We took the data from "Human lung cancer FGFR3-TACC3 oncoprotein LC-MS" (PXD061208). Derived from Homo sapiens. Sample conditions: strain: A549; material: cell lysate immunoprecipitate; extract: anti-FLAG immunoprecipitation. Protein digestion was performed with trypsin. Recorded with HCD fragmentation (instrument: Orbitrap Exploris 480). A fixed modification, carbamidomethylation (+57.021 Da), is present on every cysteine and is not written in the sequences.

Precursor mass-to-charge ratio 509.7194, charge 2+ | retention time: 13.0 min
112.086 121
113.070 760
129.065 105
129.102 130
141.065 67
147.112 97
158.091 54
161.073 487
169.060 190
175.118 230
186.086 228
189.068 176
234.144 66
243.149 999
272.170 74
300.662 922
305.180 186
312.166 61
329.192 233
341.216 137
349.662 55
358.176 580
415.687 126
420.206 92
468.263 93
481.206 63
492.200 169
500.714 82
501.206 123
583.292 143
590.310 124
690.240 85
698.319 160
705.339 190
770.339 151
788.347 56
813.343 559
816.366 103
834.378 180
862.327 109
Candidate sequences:
1. GMDDDRGPR [secure, 99%]
Error: -5.4 ppm; Matched intensity: 62%; Bonds covered: 8 of 8; Source protein: Eukaryotic translation initiation factor 3 subunit A (EIF3A, Q14152); Precursor neutral mass: 1017.424 Da; Order taken from the database: none
Fragment ions: 243.149 = y_4²⁺, 300.662 = y_5²⁺, 358.176 = y_6²⁺, 813.343 = y_7-NH3, 161.073 = a_2, 329.192 = y_3, 175.118 = y_1, 189.068 = b_2, 698.319 = y_6-NH3, 583.292 = y_5-NH3, 415.687 = y_7²⁺, 501.206 = precursor-NH3²⁺, 112.086 = immonium R-NH3, 468.263 = y_4-NH3, 500.714 = precursor-H2O²⁺, 272.170 = y_2, 481.206 = y_8²⁺, 312.166 = y_3-NH3, 349.662 = y_6-NH3²⁺, 158.091 = y_1-NH3